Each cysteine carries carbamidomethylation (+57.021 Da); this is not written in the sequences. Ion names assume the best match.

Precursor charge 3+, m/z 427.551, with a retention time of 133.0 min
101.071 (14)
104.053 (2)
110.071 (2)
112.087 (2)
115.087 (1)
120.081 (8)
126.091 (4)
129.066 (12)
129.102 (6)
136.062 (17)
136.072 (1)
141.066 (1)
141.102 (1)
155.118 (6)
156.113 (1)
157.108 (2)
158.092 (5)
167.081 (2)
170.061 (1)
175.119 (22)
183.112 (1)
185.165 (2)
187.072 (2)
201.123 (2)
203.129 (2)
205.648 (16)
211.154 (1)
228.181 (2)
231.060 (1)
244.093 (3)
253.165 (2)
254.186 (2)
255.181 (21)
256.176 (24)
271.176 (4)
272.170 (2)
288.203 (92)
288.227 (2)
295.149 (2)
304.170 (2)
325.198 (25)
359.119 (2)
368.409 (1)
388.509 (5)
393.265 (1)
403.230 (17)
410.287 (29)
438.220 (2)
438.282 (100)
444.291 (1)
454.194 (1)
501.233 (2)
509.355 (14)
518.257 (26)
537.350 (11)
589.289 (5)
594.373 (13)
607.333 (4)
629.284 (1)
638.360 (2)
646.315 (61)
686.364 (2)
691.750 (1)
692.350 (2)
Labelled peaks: int(GA-CO) 101.07 | imm(R-NH3) 112.09 | b2-NH3++ 120.08 | int(GA) 129.07 | y1-H2O 157.11 | y1-NH3 158.09 | y1 175.12 | int(AD) 187.07 | a2 228.18 | int(DD) 231.06 | int(GAD) 244.09 | b2 256.18 | y2-NH3 271.18 | y2 288.20 | y5++ 295.15 | b3-H3PO4 325.20 | int(GADD) 359.12 | y3 403.23 | b4-H3PO4 438.28 | y4-NH3 501.23 | y4 518.26 | b5-H3PO4 537.35 | y5 589.29 | b6-H3PO4 594.37 | y6-NH3 629.28 | y6 646.32 | b6 692.35
Interpretation: RVS(+79.97)LVGADDLR, probability 0.99
Molecular formula: C50H90N17O20P; Calculated mass: 1279.6286 Da; Species: Homo sapiens; Neutral mass: 1279.631 Da; Residues the ladder does not order: R1-V2, S3-V5

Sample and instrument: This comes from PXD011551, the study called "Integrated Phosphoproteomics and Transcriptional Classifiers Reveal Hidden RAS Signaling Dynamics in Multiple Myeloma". Taxonomy: Homo sapiens. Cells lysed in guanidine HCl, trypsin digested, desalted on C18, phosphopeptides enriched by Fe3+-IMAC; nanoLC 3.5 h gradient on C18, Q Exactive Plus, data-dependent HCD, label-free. Sample details: health: multiple myeloma; strain: MM.1S; extract: phosphopeptide enrichment (Fe3+-IMAC). The protein sample was treated with trypsin for digestion. The instrument in this experiment was Q Exactive Plus; ions were fragmented by HCD.